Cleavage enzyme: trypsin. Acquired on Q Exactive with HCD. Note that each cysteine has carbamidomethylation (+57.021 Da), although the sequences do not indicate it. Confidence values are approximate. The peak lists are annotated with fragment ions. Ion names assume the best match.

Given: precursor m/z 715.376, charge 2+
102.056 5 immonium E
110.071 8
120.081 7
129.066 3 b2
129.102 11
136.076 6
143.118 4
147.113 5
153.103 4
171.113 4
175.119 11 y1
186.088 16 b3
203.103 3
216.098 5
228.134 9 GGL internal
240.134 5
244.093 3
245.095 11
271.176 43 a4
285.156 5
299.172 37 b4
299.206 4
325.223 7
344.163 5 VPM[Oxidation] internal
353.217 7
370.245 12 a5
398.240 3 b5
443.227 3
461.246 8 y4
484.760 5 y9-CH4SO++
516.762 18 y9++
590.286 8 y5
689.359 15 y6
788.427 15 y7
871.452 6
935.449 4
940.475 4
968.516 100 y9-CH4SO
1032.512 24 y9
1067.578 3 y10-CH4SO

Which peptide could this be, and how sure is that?
1) AGGLVPM[Oxidation]VVEQSAR - high

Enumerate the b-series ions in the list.
b2, b3, b4 and b5.

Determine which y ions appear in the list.
y1, y4, y5, y6, y7 and y9.